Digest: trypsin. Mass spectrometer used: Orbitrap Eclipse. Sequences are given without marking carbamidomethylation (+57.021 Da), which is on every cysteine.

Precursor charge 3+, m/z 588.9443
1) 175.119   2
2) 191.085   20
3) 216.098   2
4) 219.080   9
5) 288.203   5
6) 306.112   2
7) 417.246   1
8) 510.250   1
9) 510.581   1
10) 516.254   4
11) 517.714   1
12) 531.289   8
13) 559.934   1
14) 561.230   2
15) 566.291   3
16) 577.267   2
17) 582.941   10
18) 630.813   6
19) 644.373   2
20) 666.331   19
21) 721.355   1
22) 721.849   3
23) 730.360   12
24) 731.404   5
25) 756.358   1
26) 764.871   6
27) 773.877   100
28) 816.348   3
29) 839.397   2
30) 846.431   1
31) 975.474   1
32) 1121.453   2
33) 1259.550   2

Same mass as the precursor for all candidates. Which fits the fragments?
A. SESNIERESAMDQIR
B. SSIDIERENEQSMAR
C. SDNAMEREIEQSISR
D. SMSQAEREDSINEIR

Answer: D

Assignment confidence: 99%
Assignments: 175.119 is y1, 191.085 is a2, 216.098 is SQ internal, 219.080 is b2, 288.203 is y2, 306.112 is b3, 417.246 is y3, 516.254 is y13+++, 517.714 is b9++, 531.289 is y4, 559.934 is y14+++, 561.230 is b10++, 566.291 is y9++, 582.941 is precursor-H2O+++, 630.813 is y10++, 644.373 is y5, 666.331 is y11++, 721.355 is y12-H2O++, 721.849 is y12-NH3++, 730.360 is y12++, 731.404 is y6, 764.871 is y13-H2O++, 773.877 is y13++, 839.397 is y14++, 846.431 is y7, 975.474 is y8, 1121.453 is b10